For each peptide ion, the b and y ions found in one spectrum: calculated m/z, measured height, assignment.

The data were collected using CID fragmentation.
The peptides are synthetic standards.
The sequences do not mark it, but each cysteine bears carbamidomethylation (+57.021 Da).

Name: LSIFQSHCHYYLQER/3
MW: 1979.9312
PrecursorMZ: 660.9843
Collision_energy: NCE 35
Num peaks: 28
201.123 20 b2
304.162 10 y2
314.207 10 b3
432.220 30 y3
436.219 20 y6++
461.276 20 b4
504.749 30 y7++
545.304 100 y4
555.761 90 b9++
584.764 110 y8++
589.334 40 b5
637.293 110 b10++
653.293 150 y9++
696.809 280 y10++
708.367 150 y5
718.824 30 b11++
760.839 170 y11++
775.366 30 b12++
813.425 40 b7
834.373 999 y12++
839.396 20 b13++
871.431 100 y6
890.915 539 y13++
903.917 90 b14++
934.431 320 y14++
1008.490 20 y7
1110.515 20 b9
1168.520 20 y8

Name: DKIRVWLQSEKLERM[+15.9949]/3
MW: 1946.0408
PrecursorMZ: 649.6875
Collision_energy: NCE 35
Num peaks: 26
322.154 20 y2
346.692 30 y5++
451.197 30 y3
454.729 30 y7++
456.277 10 b7++
513.314 10 b4
518.758 20 y8++
520.306 30 b8++
564.281 110 y4
575.300 30 y9++
612.383 20 b5
628.343 999 b10++
668.340 10 y10++
692.376 90 y5
748.933 40 b12++
795.925 20 y12++
798.462 30 b6
813.454 40 b13++
821.419 30 y6
852.467 60 y13++
891.505 40 b14++
908.451 70 y7
911.546 40 b7
1036.509 20 y8
1039.605 40 b8
1255.679 20 b10

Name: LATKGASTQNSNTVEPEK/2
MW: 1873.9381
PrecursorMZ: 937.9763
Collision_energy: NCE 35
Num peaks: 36
276.155 20 y2
286.176 20 b3
373.208 729 y3
414.271 50 b4
471.293 30 b5
502.251 250 y4
542.330 150 b6
573.275 20 y10++
601.319 90 y5
629.362 90 b7
687.355 10 b14++
702.367 120 y6
730.409 60 b8
731.344 30 y14++
751.876 30 b15++
795.392 240 y15++
816.410 90 y7
845.916 719 y16++
858.468 130 b9
864.924 70 b17++
881.434 130 y17++
903.442 200 y8
972.511 100 b10
1017.485 310 y9
1059.543 40 b11
1145.543 160 y10
1173.586 70 b12
1246.591 340 y11
1274.634 80 b13
1333.623 589 y12
1373.702 370 b14
1404.660 170 y13
1461.682 829 y14
1502.745 999 b15
1589.777 20 y15
1728.840 30 b17

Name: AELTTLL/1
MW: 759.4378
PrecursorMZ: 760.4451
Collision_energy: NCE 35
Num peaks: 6
314.171 20 b3
415.219 40 b4
447.281 30 y4
516.266 120 b5
560.365 50 y5
629.350 999 b6

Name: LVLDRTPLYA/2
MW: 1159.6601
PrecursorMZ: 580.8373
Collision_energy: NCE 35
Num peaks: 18
213.160 90 b2
253.118 150 y2
326.244 20 b3
398.240 10 b7++
441.271 30 b4
454.782 40 b8++
463.255 140 y4
474.761 130 y8++
524.295 30 y9++
536.313 999 b9++
564.303 60 y5
597.372 30 b5
698.420 170 b6
720.404 30 y6
795.472 20 b7
835.431 100 y7
908.556 370 b8
948.515 420 y8

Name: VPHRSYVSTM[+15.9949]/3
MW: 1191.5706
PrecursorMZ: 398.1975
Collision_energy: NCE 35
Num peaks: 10
166.053 297 y1
197.128 81 b2
267.101 54 y2
354.133 54 y3
370.696 999 b6++
420.230 108 b7++
463.746 135 b8++
498.732 189 y8++
514.270 729 b9++
547.258 54 y9++

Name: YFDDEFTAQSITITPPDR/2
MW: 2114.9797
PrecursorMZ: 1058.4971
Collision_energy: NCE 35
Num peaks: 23
484.251 719 y4
541.193 90 b4
585.299 999 y5
670.235 20 b5
698.383 90 y6
799.431 400 y7
817.304 30 b6
845.918 10 y15++
912.515 60 y8
918.352 30 b7
989.389 30 b8
999.547 190 y9
1117.447 60 b9
1127.605 100 y10
1198.643 60 y11
1204.479 30 b10
1299.690 220 y12
1317.563 130 b11
1418.611 60 b12
1446.759 40 y13
1531.695 280 b13
1632.743 360 b14
1941.875 10 b17

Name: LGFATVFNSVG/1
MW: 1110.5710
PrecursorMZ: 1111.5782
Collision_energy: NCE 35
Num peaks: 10
523.251 61 y5
589.334 265 b6
622.320 41 y6
723.367 41 y7
736.403 163 b7
794.404 20 y8
850.446 245 b8
937.478 387 b9
941.473 20 y9
1036.546 999 b10